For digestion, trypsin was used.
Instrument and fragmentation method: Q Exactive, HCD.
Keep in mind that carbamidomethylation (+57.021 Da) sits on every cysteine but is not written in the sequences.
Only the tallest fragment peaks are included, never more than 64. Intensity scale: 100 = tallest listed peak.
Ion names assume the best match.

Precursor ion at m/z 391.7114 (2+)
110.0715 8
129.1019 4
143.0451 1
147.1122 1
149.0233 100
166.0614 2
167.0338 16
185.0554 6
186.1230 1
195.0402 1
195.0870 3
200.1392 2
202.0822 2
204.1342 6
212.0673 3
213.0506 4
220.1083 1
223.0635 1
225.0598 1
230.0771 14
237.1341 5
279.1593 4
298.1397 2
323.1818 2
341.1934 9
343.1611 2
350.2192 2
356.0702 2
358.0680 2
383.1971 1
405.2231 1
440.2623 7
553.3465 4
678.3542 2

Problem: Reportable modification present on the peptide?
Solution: No reportable modification.

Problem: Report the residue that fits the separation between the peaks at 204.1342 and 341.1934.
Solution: A residue mass of 137.0589, that of histidine (H), matches the observed gap of 137.0592.

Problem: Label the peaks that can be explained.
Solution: 147.11: y1 +K | 204.13: y2 +G | 341.19: y3 +H | 440.26: y4 +V | 553.35: y5 +I | 230.08: b2 +DN | 343.16: b3 +I | 129.10: y1-H2O | 186.12: y2-H2O | 323.18: y3-H2O | 212.07: b2-H2O | 213.05: b2-NH3 | 202.08: a2 | 383.20: prec-NH3²⁺ | 350.22: int IVH | 110.07: immonium H

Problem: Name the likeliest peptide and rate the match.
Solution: DNIVHGK (0.99)

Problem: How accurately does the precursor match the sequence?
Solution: Calculated m/z 391.7114 implies an error of 0.0 ppm.

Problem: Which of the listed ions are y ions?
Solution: y1, y2, y3, y4 and y5.

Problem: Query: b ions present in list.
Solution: b2 and b3.